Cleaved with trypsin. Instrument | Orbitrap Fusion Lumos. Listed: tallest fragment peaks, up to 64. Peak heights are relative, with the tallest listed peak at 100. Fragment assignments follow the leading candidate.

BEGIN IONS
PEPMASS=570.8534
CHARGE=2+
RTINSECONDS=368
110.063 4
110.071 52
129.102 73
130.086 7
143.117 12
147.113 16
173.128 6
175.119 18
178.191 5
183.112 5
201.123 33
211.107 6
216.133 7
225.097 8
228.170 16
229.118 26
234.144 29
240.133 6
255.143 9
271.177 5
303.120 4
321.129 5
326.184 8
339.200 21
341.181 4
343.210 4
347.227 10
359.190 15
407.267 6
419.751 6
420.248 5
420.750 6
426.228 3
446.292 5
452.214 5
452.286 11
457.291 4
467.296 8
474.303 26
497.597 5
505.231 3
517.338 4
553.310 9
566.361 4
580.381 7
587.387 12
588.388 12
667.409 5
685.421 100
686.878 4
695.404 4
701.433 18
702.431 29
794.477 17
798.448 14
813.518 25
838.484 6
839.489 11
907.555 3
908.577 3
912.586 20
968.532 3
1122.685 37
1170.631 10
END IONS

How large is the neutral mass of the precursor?
First m/z − 1.00728, then × 2: 1139.692 Da.

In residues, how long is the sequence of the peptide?
11 residues.

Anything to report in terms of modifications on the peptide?
No modification to report.

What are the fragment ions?
685.421 -> y7, 129.102 -> y1-18, 201.123 -> a2, 234.144 -> y2, 229.118 -> b2, 813.518 -> y8, 339.200 -> b7-18^2, 912.586 -> y9, 794.477 -> b8, 228.170 -> int VK, 147.113 -> y1, 452.286 -> int PAAVL, 347.227 -> y3, 130.086 -> y1-17, 216.133 -> y2-18, 211.107 -> b2-18, 240.133 -> int PAA, 407.267 -> y8^2, 446.292 -> y4, 667.409 -> y7-18, 517.338 -> y5, 343.210 -> y7^2, 695.404 -> b7, 907.555 -> b9

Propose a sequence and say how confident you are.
{"EVVKPAAVLSK": "99%"}

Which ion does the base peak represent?
The ion y7 accounts for m/z 685.421: the last 7 residues (PAAVLSK), charge 1+.